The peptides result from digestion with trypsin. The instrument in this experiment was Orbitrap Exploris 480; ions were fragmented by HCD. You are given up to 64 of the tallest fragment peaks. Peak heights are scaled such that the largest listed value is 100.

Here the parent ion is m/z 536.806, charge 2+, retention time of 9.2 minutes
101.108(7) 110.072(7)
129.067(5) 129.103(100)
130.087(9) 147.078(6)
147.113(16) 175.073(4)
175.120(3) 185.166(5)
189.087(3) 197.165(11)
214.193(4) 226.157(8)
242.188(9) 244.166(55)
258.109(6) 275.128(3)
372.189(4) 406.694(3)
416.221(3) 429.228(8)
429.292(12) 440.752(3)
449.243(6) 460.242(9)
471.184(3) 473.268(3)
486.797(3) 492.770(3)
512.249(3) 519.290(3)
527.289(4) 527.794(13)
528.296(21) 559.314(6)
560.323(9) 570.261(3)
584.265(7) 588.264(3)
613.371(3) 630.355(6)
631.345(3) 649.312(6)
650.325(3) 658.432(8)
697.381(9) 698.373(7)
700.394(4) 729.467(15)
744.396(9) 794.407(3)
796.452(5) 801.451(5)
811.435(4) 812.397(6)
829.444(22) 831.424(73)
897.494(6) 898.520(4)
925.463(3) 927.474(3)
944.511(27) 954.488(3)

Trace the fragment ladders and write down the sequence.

Precursor: m/z 536.806; charge: 2+; neutral mass: 1071.597 Da.

y series, C-terminal residue first, counted from water plus a proton (19.018):
y1 147.113: +128.095 = K
y2 244.166: +97.053 = P
y4 460.242: +216.076 = a gap, perhaps C + L/I, or D + T, or E + S
y5 559.314: +99.072 = V
y6 630.355: +71.041 = A
y7 744.396: +114.041 = N
y8 831.424: +87.028 = S
y9 944.511: +113.087 = L/I
From the last y ion to the intact peptide (MH+): 128.09 = K

b ions read from the N-terminal end; the starting point is a proton (1.007):
b2 242.188: +241.181 = a gap, perhaps K + L/I
b? 613.371: +371.183 = a gap (residues unknown)
b? 700.394: +87.023 = S
b? 829.444: +129.050 = E
Last b ion to whole peptide (MH+, less water): 225.15 = a gap, perhaps K + P

The peptide matched here is KISNAVSEPK; its mass is calculated as 1071.592 Da. Caveat: nothing in these steps tells L from I.

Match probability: 99%
Ion assignments: 101.108 a1 | 129.103 y1-H2O | 130.087 y1-NH3 | 147.113 y1 | 214.193 a2 | 226.157 y2-H2O | 242.188 b2 | 244.166 y2 | 372.189 internal SNAV | 416.221 y8^2 | 460.242 y4 | 527.794 precursor-H2O^2 | 528.296 precursor-NH3^2 | 559.314 y5 | 613.371 b6 | 630.355 y6 | 700.394 b7 | 744.396 y7 | 801.451 a8 | 811.435 b8-H2O | 829.444 b8 | 831.424 y8 | 927.474 y9-NH3 | 944.511 y9